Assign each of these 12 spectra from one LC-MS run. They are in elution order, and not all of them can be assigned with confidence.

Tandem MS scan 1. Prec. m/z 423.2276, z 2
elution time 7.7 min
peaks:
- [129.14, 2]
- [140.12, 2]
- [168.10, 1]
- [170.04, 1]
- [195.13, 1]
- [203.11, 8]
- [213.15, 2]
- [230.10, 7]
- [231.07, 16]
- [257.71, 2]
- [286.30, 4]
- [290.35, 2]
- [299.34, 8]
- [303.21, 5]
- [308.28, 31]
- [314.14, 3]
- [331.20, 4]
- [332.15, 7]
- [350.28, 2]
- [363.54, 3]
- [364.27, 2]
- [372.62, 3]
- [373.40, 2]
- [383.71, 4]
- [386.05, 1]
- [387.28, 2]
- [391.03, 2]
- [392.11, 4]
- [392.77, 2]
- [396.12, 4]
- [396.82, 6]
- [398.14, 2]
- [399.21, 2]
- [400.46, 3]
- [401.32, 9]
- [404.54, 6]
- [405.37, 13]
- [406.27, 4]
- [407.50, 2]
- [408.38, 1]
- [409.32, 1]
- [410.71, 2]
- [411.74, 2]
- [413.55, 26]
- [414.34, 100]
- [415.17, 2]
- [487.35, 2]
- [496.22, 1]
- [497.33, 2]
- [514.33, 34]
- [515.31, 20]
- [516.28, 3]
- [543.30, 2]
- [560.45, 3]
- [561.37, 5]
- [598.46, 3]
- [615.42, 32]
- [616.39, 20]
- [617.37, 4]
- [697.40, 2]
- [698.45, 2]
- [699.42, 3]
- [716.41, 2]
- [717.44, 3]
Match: TQ(+0.98)TPNRK
Est. probability: 95%
Alternatives: none
Monoisotopic mass: 844.4403 Da | Protein's organism: Homo sapiens | Observed mass: 844.441 Da
Labelled peaks: 303.21: y2; 514.33: y4; 257.71: y4++; 615.42: y5; 308.28: y5++; 231.07: b2; 332.15: b3; 543.30: b5; 699.42: b6; 497.33: y4-NH3; 314.14: b3-H2O; 203.11: a2; 414.34: precursor-H2O++

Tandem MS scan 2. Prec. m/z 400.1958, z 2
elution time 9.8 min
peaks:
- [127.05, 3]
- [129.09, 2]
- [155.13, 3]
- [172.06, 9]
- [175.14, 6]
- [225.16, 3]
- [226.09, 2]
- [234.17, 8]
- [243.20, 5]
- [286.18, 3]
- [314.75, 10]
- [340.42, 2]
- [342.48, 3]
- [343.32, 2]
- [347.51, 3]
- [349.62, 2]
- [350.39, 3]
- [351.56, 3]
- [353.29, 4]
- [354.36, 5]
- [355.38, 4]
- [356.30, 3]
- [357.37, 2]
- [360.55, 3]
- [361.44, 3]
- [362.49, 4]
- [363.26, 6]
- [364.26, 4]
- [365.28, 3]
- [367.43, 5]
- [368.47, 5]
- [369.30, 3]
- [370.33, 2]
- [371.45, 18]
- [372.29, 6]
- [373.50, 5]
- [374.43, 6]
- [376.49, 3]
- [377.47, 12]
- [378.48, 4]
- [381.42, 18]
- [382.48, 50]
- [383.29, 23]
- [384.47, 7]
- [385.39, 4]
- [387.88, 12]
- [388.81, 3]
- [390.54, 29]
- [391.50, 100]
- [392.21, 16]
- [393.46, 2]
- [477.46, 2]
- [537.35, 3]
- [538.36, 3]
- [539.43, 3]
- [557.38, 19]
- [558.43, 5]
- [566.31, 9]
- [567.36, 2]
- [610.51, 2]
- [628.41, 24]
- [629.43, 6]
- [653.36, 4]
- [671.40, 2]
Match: GNAWHSK
Est. probability: 98%
Alternatives: none
Monoisotopic mass: 798.3773 Da | Protein's organism: Homo sapiens | Observed mass: 798.377 Da | Specificity: one end was not made by the enzyme
Labelled peaks: 234.17: y2; 557.38: y4; 628.41: y5; 314.75: y5++; 172.06: b2; 243.20: b3; 566.31: b5; 653.36: b6; 353.29: y3-H2O; 155.13: b2-NH3; 225.16: b3-H2O; 391.50: precursor-H2O++; 558.43: y4 13C; 567.36: b5 13C; 629.43: y5 13C

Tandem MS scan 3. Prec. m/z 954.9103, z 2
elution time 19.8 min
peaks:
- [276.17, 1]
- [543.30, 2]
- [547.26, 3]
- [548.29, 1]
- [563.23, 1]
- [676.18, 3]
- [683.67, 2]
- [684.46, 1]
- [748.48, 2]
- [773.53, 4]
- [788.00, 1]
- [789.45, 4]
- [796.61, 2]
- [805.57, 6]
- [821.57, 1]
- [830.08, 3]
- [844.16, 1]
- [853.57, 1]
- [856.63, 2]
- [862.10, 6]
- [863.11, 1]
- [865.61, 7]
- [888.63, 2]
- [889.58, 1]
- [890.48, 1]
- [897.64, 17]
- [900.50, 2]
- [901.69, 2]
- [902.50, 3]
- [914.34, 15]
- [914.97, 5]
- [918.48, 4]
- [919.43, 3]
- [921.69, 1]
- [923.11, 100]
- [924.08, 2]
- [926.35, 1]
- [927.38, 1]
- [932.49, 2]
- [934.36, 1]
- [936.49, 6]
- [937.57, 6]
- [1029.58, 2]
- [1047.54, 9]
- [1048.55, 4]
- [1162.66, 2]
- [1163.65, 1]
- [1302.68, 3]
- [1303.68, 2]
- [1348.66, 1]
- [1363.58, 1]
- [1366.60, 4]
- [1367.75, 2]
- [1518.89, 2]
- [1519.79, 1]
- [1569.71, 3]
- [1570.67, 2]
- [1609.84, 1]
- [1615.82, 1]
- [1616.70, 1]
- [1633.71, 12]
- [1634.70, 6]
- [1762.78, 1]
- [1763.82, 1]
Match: DAINQ(+0.98)GM(+15.99)DEELERDEK
Est. probability: 95%
Alternatives: DAIN(+0.98)QGM(+15.99)DEELERDEK (5%)
Monoisotopic mass: 1907.8055 Da | Protein's organism: Homo sapiens | Observed mass: 1907.806 Da
Labelled peaks (first sequence): 276.17: y2; 547.26: y4; 789.45: y6; 918.48: y7; 1047.54: y8; 1162.66: y9; 1366.60: y11; 748.48: y12++; 805.57: y13++; 862.10: y14++; 897.64: y15++; 1633.71: b14; 548.29: y4 13C; 1048.55: y8 13C; 1163.65: y9 13C; 1367.75: y11 13C; 1634.70: b14 13C

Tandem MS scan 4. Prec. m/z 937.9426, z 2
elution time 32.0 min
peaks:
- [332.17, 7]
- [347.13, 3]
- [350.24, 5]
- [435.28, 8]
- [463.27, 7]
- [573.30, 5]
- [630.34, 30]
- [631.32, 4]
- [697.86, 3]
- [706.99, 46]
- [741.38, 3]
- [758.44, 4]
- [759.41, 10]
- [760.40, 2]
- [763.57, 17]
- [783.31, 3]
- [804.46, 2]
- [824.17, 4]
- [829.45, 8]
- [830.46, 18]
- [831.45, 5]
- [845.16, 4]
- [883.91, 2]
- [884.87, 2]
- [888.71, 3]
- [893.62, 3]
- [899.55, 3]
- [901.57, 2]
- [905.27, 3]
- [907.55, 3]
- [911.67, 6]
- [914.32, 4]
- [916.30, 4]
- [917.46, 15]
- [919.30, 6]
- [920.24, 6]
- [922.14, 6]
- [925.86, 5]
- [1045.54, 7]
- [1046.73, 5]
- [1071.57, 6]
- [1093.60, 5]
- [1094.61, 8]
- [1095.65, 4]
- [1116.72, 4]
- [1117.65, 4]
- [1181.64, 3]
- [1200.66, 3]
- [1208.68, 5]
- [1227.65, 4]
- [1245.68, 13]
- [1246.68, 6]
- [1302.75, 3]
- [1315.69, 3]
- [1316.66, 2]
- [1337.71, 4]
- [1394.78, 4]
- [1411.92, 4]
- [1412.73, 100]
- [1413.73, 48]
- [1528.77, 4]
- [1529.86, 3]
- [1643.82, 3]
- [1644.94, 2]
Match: VSYIPDEQIAQ(+0.98)GPEN(+0.98)GR
Est. probability: 90%
Alternatives: VSYIPDEQ(+0.98)IAQGPEN(+0.98)GR (5%)
Monoisotopic mass: 1873.8694 Da | Protein's organism: Homo sapiens | Observed mass: 1873.871 Da
Labelled peaks (first sequence): 347.13: y3; 573.30: y5; 630.34: y6; 759.41: y7; 830.46: y8; 1071.57: y10; 1200.66: y11; 1315.69: y12; 1412.73: y13; 706.99: y13++; 763.57: y14++; 350.24: b3; 463.27: b4; 804.46: b7; 1045.54: b9; 1116.72: b10; 1245.68: b11; 1302.75: b12; 1528.77: b14; 1643.82: b15; 741.38: y7-H2O; 1394.78: y13-H2O; 332.17: b3-H2O; 1227.65: b11-H2O; 435.28: a4; 631.32: y6 13C; 760.40: y7 13C; 831.45: y8 13C; 1046.73: b9 13C; 1246.68: b11 13C; 1316.66: y12 13C; 1413.73: y13 13C; 1529.86: b14 13C; 1644.94: b15 13C

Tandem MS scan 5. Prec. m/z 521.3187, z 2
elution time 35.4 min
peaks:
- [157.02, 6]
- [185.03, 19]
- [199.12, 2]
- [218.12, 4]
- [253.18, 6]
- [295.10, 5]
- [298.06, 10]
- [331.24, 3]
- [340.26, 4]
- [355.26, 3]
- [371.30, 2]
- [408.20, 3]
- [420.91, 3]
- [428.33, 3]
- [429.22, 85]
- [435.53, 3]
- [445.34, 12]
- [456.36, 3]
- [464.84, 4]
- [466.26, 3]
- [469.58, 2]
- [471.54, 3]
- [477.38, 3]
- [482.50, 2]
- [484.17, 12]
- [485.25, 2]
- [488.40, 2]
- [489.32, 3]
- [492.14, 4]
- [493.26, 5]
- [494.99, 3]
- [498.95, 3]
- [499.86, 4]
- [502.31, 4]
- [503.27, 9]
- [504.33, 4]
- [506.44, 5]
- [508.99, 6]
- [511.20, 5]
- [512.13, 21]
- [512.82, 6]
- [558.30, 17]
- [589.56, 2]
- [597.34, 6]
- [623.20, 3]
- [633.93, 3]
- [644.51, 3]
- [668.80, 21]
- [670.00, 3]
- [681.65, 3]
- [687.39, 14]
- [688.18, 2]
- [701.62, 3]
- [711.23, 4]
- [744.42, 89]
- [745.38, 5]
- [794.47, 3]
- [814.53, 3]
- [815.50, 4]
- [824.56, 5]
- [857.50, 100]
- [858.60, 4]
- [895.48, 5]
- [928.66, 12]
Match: LALGQ(+0.98)INIAK
Est. probability: 99%
Alternatives: none
Monoisotopic mass: 1040.6230 Da | Protein's organism: Homo sapiens | Observed mass: 1040.623 Da
Labelled peaks: 218.12: y2; 331.24: y3; 445.34: y4; 558.30: y5; 687.39: y6; 744.42: y7; 857.50: y8; 429.22: y8++; 928.66: y9; 185.03: b2; 298.06: b3; 355.26: b4; 484.17: b5; 597.34: b6; 824.56: b8; 895.48: b9; 428.33: y4-NH3; 466.26: b5-H2O; 157.02: a2; 512.13: precursor-H2O++; 485.25: b5 13C; 745.38: y7 13C; 858.60: y8 13C

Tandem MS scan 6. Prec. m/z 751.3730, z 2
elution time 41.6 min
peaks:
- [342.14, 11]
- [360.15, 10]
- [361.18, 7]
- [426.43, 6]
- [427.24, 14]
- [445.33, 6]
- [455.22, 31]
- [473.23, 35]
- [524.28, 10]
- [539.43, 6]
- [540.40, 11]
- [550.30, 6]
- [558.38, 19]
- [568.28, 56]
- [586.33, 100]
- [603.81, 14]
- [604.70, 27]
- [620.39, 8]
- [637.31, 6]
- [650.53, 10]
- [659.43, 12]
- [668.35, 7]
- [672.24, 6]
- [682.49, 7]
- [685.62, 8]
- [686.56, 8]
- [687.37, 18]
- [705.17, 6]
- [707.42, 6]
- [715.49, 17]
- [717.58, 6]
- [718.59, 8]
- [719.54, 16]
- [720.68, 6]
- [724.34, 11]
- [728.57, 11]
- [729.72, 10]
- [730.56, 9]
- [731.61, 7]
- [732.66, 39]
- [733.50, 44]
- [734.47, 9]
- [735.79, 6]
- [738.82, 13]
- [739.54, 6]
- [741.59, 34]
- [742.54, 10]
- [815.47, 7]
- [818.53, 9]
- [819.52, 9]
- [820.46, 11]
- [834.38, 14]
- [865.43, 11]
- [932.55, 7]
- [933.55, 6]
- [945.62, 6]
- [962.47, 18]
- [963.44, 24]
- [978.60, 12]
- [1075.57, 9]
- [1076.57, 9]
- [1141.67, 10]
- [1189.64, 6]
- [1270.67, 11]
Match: ALQLLQ(+0.98)M(+15.99)YYEGR
Est. probability: 55%
Alternatives: ALQ(+0.98)LLQM(+15.99)YYEGR (40%)
Protein's organism: Homo sapiens | Observed mass: 1500.731 Da
Labelled peaks (first sequence): 361.18: y3; 524.28: y4; 687.37: y5; 834.38: y6; 963.44: y7; 1076.57: y8; 1189.64: y9; 659.43: y10++; 426.43: b4; 539.43: b5; 668.35: b6; 815.47: b7; 978.60: b8; 1141.67: b9; 1270.67: b10; 473.23: y7-H2O++; 586.33: y9-H2O++; 650.53: b6-H2O or y10-H2O++

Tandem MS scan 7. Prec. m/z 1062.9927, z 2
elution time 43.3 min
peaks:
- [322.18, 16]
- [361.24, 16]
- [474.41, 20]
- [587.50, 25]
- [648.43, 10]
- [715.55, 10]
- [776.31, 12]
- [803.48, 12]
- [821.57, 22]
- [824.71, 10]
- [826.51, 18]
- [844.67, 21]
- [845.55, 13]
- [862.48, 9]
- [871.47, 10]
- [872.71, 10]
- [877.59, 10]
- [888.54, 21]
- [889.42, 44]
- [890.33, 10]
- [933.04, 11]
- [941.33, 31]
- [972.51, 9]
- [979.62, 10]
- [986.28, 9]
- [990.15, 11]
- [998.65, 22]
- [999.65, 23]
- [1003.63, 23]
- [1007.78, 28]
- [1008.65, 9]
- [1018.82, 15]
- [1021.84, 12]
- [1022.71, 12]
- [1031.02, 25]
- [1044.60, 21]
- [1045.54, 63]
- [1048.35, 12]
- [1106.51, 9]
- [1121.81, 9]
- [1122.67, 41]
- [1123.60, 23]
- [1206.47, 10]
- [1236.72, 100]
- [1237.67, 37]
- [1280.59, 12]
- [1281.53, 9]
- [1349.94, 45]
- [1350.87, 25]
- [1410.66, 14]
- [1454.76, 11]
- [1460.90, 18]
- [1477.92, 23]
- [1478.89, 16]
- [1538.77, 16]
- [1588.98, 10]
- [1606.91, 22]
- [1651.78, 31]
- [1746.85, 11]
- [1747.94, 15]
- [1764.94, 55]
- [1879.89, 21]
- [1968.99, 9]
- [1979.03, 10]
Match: DQM(+15.99)QQ(+0.98)QLNDYEQLLDVK
Est. probability: 40%
Alternatives: DQM(+15.99)Q(+0.98)QQLNDYEQLLDVK (40%); DQ(+0.98)M(+15.99)QQQLNDYEQLLDVK (10%); DQM(+15.99)QQQ(+0.98)LNDYEQLLDVK (5%)
Protein's organism: Homo sapiens | Observed mass: 2123.971 Da
Labelled peaks (first sequence): 361.24: y3; 474.41: y4; 587.50: y5; 715.55: y6; 844.67: y7; 1007.78: y8; 1122.67: y9; 1236.72: y10; 1349.94: y11; 1477.92: y12; 1606.91: y13; 941.33: y15++; 648.43: b5; 776.31: b6; 889.42: b7; 1003.63: b8; 1410.66: b11; 1538.77: b12; 1651.78: b13; 1764.94: b14; 1879.89: b15; 1979.03: b16; 1460.90: y12-NH3; 1588.98: y13-H2O; 871.47: b7-H2O; 1746.85: b14-H2O; 1747.94: b14-NH3; 845.55: y7 13C; 890.33: b7 13C; 1008.65: y8 13C; 1123.60: y9 13C; 1237.67: y10 13C; 1350.87: y11 13C; 1478.89: y12 13C

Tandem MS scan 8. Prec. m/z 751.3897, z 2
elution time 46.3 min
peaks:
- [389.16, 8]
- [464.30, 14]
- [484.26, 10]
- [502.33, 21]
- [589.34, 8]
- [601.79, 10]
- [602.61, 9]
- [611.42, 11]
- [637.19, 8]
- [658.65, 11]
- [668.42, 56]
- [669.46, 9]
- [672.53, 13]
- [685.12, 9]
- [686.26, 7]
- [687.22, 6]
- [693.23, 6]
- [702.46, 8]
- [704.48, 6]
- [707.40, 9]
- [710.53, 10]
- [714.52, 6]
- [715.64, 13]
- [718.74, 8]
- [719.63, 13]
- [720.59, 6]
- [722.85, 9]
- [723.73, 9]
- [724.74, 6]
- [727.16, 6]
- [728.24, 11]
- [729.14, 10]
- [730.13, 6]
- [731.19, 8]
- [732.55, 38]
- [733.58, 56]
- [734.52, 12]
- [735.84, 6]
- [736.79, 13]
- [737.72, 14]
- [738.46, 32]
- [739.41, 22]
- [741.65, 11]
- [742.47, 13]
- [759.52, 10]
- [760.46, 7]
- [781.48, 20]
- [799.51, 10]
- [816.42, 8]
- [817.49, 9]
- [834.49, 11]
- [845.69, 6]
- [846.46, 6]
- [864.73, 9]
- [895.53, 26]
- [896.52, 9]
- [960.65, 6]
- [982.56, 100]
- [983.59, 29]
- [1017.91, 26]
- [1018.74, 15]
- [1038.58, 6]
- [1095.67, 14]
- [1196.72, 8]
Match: GTFTISNLGM(+15.99)FGIK
Est. probability: 99%
Alternatives: none
Monoisotopic mass: 1500.7647 Da | Protein's organism: Homo sapiens | Observed mass: 1500.765 Da | Specificity: one end was not made by the enzyme
Labelled peaks: 464.30: y4; 611.42: y5; 668.42: y6; 781.48: y7; 895.53: y8; 982.56: y9; 1095.67: y10; 1196.72: y11; 672.53: y12++; 834.49: b8; 1038.58: b10; 389.16: b4-H2O; 502.33: b5-H2O; 589.34: b6-H2O; 704.48: b7-NH3; 816.42: b8-H2O; 817.49: b8-NH3; 742.47: precursor-H2O++; 669.46: y6 13C; 896.52: y8 13C; 983.59: y9 13C

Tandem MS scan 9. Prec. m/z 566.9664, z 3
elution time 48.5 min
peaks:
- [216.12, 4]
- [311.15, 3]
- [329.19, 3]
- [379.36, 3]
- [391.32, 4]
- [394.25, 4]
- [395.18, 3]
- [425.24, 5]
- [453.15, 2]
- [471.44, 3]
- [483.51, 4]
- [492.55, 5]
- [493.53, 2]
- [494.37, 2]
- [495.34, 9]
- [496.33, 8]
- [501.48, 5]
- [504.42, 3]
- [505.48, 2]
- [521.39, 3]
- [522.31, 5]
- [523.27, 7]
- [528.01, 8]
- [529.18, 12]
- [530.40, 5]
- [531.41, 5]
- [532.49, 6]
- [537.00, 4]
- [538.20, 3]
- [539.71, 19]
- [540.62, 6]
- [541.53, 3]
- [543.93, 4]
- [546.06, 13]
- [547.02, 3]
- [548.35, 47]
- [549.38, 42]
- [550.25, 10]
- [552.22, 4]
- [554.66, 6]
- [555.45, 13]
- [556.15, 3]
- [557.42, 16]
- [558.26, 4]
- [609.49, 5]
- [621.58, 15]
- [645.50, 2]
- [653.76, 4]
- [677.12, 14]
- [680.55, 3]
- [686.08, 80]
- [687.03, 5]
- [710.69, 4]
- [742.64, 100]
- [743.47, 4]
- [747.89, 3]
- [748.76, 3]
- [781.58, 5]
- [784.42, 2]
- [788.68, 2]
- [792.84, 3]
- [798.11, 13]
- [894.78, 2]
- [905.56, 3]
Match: NTIEM(+15.99)Q(+0.98)AITALAHLR
Est. probability: 95%
Alternatives: none
Monoisotopic mass: 1697.8771 Da | Protein's organism: Homo sapiens | Observed mass: 1697.877 Da
Labelled peaks: 425.24: y3; 609.49: y5; 680.55: y6; 781.58: y7; 621.58: y11++; 686.08: y12++; 742.64: y13++; 495.34: y13+++; 529.18: y14+++; 216.12: b2; 329.19: b3; 546.06: b10++; 677.12: y12-H2O++

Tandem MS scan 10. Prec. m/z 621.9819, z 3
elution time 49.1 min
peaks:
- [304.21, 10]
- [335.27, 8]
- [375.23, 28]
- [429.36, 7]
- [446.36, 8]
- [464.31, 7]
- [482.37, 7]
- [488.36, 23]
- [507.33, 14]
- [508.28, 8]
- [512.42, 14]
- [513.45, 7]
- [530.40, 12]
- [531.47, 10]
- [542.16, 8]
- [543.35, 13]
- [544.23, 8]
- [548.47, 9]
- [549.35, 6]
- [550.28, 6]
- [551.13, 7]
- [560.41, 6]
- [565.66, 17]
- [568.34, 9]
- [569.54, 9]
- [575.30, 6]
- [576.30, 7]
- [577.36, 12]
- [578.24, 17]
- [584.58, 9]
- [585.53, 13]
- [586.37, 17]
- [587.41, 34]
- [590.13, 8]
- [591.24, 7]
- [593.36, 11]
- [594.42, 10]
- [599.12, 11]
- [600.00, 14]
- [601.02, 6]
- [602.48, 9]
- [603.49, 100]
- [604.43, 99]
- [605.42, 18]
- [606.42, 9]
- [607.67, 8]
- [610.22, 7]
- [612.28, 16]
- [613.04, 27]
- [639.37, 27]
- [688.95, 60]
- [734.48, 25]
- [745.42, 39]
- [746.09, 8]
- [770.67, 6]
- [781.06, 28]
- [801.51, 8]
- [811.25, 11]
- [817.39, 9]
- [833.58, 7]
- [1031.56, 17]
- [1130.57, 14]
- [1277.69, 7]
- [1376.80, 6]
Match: TEAEQ(+0.98)QITEVFVLAER
Est. probability: 85%
Alternatives: TEAEQQ(+0.98)ITEVFVLAER (15%)
Monoisotopic mass: 1862.9262 Da | Protein's organism: Homo sapiens | Observed mass: 1862.924 Da
Labelled peaks (first sequence): 304.21: y2; 375.23: y3; 488.36: y4; 587.41: y5; 734.48: y6; 833.58: y7; 817.39: y14++; 560.41: b5; 801.51: b7; 1031.56: b9; 1130.57: b10; 1277.69: b11; 639.37: b11++; 1376.80: b12; 688.95: b12++; 745.42: b13++; 781.06: b14++; 507.33: b9-H2O++

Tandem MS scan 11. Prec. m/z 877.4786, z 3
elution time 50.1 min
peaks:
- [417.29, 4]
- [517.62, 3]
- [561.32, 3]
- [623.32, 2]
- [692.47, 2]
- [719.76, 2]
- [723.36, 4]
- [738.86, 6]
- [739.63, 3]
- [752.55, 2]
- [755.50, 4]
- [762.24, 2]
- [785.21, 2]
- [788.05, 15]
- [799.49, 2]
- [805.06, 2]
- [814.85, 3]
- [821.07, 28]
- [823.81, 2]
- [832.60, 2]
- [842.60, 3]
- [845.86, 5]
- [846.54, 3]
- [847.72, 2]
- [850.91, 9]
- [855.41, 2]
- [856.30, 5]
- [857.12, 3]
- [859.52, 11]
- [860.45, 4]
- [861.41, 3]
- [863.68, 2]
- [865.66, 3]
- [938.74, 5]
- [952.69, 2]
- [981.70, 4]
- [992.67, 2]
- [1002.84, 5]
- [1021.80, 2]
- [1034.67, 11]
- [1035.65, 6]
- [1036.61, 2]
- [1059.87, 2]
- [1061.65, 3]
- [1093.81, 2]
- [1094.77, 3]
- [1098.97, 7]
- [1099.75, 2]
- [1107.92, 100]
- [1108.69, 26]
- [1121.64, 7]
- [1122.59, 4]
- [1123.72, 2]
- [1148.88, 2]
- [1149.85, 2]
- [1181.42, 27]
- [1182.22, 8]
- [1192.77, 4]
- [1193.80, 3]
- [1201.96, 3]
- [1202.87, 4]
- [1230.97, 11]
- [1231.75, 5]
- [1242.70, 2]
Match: AVVM(+15.99)PLQLIQ(+0.98)EQAASPNAEIHILK
Est. probability: 50%
Alternatives: AVVM(+15.99)PLQLIQEQ(+0.98)AASPNAEIHILK (40%)
Protein's organism: Homo sapiens | Observed mass: 2629.414 Da
Labelled peaks (first sequence): 752.55: y6; 1034.67: y9; 1121.64: y10; 1192.77: y11; 938.74: y17++; 1107.92: y20++; 1181.42: y21++; 788.05: y21+++; 1230.97: y22++; 821.07: y22+++; 417.29: b4; 981.70: b9; 1242.70: b23++; 1035.65: y9 13C; 1122.59: y10 13C; 1193.80: y11 13C

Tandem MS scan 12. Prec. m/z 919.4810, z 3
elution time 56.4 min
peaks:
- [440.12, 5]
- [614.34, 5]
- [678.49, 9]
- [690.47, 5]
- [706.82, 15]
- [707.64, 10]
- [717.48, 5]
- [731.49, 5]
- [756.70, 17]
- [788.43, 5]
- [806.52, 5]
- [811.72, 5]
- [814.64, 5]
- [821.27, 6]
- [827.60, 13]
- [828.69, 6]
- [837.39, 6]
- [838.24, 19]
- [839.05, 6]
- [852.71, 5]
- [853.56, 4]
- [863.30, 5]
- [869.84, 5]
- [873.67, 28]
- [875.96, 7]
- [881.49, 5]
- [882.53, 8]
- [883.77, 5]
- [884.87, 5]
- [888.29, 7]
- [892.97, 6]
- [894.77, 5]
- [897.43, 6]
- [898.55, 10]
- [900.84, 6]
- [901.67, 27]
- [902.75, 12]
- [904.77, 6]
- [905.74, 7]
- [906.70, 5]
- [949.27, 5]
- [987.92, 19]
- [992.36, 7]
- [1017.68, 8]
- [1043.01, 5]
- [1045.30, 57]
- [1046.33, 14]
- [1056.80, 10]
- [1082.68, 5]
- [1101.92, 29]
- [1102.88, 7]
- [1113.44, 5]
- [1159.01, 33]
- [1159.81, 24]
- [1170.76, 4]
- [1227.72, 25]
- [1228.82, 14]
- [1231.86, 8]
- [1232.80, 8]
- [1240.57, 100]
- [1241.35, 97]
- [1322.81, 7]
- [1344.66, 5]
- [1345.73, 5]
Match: LYYN(+0.98)LDDIAYVGKPLVDIETEALK
Est. probability: 70%
Alternatives: none
Observed mass: 2755.421 Da
Labelled peaks: 690.47: y6; 1017.68: y9; 1227.72: y11; 678.49: y12++; 706.82: y13++; 838.24: y15++; 873.67: y16++; 987.92: y18++; 1045.30: y19++; 1101.92: y20++; 1159.01: y21++; 827.60: y22+++; 898.55: b7; 1082.68: b9; 1344.66: b11; 901.67: y8-NH3; 881.49: b7-NH3; 756.70: y14++ or b13-H2O++; 1240.57: y22++ or b22-H2O++; 902.75: y8-NH3 13C; 1228.82: y11 13C

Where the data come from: Sample origin: Homo sapiens. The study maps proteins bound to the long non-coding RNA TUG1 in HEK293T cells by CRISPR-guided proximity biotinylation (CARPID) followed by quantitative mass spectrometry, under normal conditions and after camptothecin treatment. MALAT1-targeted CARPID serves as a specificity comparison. The sample: strain: HEK293T; material: cells; treatment: bait: MALAT1-targeting guide RNA; method: CARPID proximity labelling, LC-MS/MS. The digest was prepared with trypsin. MS2 resolution: low (0.5 m/z tolerance).